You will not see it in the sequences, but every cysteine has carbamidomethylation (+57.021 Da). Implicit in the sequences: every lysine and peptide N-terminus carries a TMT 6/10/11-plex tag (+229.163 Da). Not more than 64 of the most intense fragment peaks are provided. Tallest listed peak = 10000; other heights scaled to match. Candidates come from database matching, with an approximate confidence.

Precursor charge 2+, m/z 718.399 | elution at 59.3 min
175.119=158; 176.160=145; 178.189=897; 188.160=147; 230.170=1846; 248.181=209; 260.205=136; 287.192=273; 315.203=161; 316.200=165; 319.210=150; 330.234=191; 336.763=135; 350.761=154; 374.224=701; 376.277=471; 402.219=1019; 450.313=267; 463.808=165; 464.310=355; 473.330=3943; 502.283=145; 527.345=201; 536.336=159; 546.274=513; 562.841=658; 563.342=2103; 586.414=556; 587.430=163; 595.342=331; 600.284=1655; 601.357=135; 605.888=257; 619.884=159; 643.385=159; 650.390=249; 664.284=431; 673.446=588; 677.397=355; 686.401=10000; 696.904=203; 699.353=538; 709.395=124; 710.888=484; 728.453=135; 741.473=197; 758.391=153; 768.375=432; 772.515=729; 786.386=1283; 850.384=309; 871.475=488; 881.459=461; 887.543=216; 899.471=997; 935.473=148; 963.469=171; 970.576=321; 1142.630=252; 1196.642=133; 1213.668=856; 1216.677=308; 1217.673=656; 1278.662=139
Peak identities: 230.17 whole tag | 287.19 b1+ | 374.22 a2+ | 376.28 y1+ | 402.22 b2+ | 473.33 y2+ | 586.41 y3+ | 600.28 b4-CH4SO+ | 664.28 b4+ | 673.45 y4+ | 686.40 parent-CH4SO++ | 699.35 b5-CH4SO+ | 709.40 parent-H2O++ | 772.52 y5+ | 786.39 b6-CH4SO+ | 850.38 b6+ | 887.54 y6+ | 899.47 b7-CH4SO+ | 935.47 a7+ | 963.47 b7+ | 970.58 y7-CH4SO+
ID: GDM(ox)DVSLPK (confidence 99%)
Modified residues: oxidation on M3
Calculated monoisotopic mass: 1434.7794 Da
Share of listed intensity explained: 65%
Bond coverage: 8 of 8
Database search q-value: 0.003
Taxon: Homo sapiens

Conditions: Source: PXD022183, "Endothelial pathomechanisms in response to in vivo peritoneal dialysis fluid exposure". Sample origin: Homo sapiens. The sample was digested using trypsin. Recorded with HCD fragmentation (instrument: Q Exactive).